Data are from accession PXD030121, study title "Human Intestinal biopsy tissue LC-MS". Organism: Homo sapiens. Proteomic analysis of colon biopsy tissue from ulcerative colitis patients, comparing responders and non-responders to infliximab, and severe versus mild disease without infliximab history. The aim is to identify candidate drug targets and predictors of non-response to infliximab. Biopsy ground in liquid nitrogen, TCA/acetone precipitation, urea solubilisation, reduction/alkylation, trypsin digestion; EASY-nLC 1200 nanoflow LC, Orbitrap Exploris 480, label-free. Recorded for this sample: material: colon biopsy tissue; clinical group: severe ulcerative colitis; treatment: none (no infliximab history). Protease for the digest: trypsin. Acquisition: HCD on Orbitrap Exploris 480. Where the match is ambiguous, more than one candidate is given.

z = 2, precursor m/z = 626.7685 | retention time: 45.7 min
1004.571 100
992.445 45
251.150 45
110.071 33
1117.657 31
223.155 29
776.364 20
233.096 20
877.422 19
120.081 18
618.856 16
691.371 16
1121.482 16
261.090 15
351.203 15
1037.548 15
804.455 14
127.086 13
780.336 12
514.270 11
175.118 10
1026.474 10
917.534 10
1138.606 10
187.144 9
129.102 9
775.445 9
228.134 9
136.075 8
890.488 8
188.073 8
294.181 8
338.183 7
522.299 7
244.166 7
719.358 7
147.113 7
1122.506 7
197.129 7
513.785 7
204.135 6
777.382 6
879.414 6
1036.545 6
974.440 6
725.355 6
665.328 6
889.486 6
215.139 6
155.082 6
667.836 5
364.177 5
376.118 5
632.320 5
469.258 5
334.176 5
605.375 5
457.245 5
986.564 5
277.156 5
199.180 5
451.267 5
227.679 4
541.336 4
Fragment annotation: {"y_1 +R": 175.12, "y_3 +FF": 469.26, "y_4 +Y": 632.32, "y_5 +S": 719.36, "y_6 +G": 776.36, "y_7 +T": 877.42, "y_8 +D": 992.45, "y_9 +E": 1121.48, "b_2 +ME": 261.09, "b_3 +D": 376.12, "y_8-H2O": 974.44, "a_2": 233.10, "imm(F)": 120.08, "imm(Y)": 136.08}
Putative peptide: MEDTGSYFFR 99%
PTMs: none | Chemical formula: C56H77N13O18S | Precursor mass error: -0.5 ppm | Share of listed intensity explained: 25% | Bond coverage: 8 of 9 | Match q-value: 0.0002 | Measured neutral mass: 1251.522 Da